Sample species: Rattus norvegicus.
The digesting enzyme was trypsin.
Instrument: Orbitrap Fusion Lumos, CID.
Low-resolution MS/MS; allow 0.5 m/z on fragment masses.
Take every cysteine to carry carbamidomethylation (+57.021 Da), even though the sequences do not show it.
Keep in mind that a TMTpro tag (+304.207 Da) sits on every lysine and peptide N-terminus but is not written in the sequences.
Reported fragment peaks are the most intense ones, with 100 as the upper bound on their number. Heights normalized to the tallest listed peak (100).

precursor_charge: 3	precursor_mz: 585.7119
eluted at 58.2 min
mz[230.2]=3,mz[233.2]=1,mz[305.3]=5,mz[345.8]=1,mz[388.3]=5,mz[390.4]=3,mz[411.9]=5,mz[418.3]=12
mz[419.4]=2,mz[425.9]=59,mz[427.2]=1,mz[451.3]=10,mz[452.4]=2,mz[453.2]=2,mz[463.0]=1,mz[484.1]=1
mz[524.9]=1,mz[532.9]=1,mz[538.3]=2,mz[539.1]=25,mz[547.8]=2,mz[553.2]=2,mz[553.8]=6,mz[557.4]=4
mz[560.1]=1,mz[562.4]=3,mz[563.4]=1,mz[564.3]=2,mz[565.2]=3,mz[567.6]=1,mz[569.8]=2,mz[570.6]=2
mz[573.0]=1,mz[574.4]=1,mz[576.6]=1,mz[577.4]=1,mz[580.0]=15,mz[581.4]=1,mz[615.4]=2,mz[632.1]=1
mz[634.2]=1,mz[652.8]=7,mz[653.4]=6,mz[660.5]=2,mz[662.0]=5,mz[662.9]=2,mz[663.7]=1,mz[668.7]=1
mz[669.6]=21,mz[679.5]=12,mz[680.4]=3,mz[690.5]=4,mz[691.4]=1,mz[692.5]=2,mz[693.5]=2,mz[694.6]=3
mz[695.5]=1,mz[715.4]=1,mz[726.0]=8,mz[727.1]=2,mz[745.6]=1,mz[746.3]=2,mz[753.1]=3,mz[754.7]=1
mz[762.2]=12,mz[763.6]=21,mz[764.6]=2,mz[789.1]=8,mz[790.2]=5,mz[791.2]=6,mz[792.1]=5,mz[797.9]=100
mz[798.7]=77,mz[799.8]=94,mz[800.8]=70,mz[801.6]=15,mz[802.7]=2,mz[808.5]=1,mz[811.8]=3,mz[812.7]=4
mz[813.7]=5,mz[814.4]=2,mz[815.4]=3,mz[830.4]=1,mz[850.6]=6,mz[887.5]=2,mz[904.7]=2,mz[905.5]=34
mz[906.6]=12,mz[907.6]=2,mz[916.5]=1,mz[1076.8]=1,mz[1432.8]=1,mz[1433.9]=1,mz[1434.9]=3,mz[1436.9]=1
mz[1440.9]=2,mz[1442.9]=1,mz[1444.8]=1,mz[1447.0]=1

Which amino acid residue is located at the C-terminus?
K (lysine).

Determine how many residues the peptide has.
7 amino acid residues.

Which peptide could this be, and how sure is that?
LKPEVEK - very strong

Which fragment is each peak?
y1 +K (451.3), y3 +VE (679.5), y5 +PE (905.5), y6++ +K (669.6), b1 +L (418.3), b2 +K (850.6), b2++ (425.9), b4++ +PE (539.1), b6++ +VE (653.4), y2-H2O (562.4), a1 (390.4), b1 isotope (419.4), y1 isotope (452.4), y2-H2O isotope (563.4), y3 isotope (680.4), y5 isotope (906.6)